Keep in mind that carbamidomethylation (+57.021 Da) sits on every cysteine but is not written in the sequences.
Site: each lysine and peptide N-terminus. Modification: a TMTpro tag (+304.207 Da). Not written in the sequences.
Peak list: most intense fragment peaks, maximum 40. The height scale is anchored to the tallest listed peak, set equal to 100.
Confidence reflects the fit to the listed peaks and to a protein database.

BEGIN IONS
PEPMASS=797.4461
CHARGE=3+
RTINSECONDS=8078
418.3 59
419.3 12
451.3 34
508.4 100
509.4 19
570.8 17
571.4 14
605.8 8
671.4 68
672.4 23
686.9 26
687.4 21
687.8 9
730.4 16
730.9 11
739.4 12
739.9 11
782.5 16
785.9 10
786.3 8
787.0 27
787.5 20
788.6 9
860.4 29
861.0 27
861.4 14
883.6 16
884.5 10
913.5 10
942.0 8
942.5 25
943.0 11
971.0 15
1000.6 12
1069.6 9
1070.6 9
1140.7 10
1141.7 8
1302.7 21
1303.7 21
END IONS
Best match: LPGPTLWASYSLEYGK
Probability correct: 99%
Other contenders: -
Formula: C101[13C]14H174N20[15N]4O30
Error: -0.6 ppm
Source protein: Adenine phosphoribosyltransferase (APRT, P07741)
Location: 92-107
Taxon: Homo sapiens
Interpreted peaks:
- 418.3: b1
- 419.3: b1 isotope
- 451.3: y1
- 508.4: y2
- 509.4: y2 isotope
- 570.8: b8++
- 671.4: y3
- 672.4: y3 isotope
- 686.9: b10-H2O++
- 730.4: b11-H2O++
- 739.4: b11++
- 782.5: y4-H2O
- 787.0: b12-H2O++
- 860.4: b13++
- 883.6: b6
- 884.5: b6 isotope
- 913.5: y5
- 942.5: b14++
- 971.0: b15++
- 1000.6: y6
- 1069.6: b7
- 1140.7: b8
- 1141.7: b8 isotope

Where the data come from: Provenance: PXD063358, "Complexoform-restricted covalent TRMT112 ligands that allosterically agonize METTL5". The sample was sourced from Homo sapiens. Sample details: strain: Ramos; material: cells; extract: streptavidin enrichment of probe-labelled proteins (protein-directed ABPP); method: TMT multiplex, MS3, Orbitrap; multiplexed conditions: DMSO or competitors FWG-1A, FWG-1B, FWG-2A, FWG-2B (50 µM, 3 h) followed by alkyne probes FWG-3A, FWG-3B, FWG-4A, FWG-4B (10 µM, 1 h); fraction: 01. Proteins were proteolysed with trypsin. Peptide fragmentation: CID. Expect fragment mass errors of up to 0.5 m/z.